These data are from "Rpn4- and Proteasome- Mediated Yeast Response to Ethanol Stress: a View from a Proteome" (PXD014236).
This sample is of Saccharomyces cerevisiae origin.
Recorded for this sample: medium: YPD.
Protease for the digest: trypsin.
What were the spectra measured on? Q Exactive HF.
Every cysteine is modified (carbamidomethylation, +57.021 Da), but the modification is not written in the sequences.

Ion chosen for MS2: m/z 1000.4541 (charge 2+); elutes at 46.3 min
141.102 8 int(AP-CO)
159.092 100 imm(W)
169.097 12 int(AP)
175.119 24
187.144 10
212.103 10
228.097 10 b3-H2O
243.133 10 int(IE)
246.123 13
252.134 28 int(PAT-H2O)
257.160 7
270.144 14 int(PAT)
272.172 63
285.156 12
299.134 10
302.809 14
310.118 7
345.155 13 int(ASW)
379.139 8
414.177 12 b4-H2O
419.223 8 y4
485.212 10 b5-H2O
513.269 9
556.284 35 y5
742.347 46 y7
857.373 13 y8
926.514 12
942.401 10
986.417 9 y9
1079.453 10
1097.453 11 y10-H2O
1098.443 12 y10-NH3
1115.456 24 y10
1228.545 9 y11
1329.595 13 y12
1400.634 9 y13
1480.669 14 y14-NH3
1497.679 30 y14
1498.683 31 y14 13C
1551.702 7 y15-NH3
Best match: SASWAPATIEEDGEHNGTK, confident
Mods: none
Molecular formula: C84H126N24O33
Matched intensity: 69%
Bond coverage: 10 of 18
Source protein: Protein transport protein SEC13 (SEC13, Q04491)